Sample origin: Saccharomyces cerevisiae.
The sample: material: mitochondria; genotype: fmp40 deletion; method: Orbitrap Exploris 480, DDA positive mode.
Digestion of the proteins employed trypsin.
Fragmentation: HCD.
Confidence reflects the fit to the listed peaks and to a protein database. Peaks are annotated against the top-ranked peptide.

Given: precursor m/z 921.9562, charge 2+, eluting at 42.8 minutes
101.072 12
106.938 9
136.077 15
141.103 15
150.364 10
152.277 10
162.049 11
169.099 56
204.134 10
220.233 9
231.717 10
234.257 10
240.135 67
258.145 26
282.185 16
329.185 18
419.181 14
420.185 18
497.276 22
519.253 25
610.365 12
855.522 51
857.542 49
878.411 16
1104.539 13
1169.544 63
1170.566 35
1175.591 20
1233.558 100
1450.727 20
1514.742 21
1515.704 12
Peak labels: Q immonium at 101.072, Y immonium at 136.077, b2-H2O at 169.099, b3-H2O at 240.135, b3 at 258.145, int. PAI at 282.185, b4 at 329.185, b6 at 497.276, b7 at 610.365, y10 at 1233.558, y13-CH4SO at 1450.727, y13 at 1514.742
What it could be:
1. VSAAPAIPQYSVSDYM[Oxidation]K, 0.85
2. another sequence or form, 0.15
Modifications: oxidation on M16
Mass error: +5.9 ppm
Matched intensity: 48%
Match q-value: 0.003
Source protein: Mitochondrial phosphate carrier protein (MIR1, P23641)
Organism: Saccharomyces cerevisiae
Peptide ends: one end was not made by the enzyme
Stretches of unproven order: V1-A3, P5-A6, P8-K17